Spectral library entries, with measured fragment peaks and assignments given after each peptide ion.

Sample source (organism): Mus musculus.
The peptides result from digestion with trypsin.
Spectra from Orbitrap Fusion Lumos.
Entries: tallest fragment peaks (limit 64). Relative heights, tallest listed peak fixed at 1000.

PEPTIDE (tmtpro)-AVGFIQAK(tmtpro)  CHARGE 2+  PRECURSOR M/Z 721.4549
(110.071,98)
(120.081,86) (immonium F)
(141.102,72)
(169.097,88)
(173.149,54)
(175.117,94)
(230.170,505)
(232.177,101)
(248.194,60)
(305.214,838) (cleaved tag)
(323.225,86)
(348.256,148) (a1)
(376.251,528) (b1)
(388.288,476)
(390.303,130)
(414.278,252)
(418.298,293)
(419.257,214)
(442.273,448)
(447.324,66) (a2)
(451.320,538) (y1)
(461.304,91)
(475.320,278) (b2)
(499.294,295)
(508.342,84)
(522.357,213) (y2)
(532.341,182) (b3)
(534.357,118)
(565.364,153)
(600.342,246)
(628.337,1000)
(633.389,112) (y3-NH3)
(650.415,223) (y3)
(655.410,65)
(664.431,97)
(679.409,364) (b4)
(688.909,68)
(699.411,210)
(727.406,333)
(751.439,57)
(763.500,149) (y4)
(792.493,224) (b5)
(796.428,64)
(813.470,111)
(843.453,91)
(848.491,59)
(876.404,91)
(876.511,227)
(910.566,62) (y5)
(920.552,207) (b6)
(959.521,59)
(960.520,163)
(967.588,205) (y6)
(991.588,101) (b7)
(1003.574,100)
(1023.616,147)
(1066.654,97) (y7)
(1137.688,68)
(1212.734,81)
(1216.673,170)
(1280.760,142)
(1281.760,312)
(1377.815,718)
(1423.866,62)
Match confidence: very high, 99%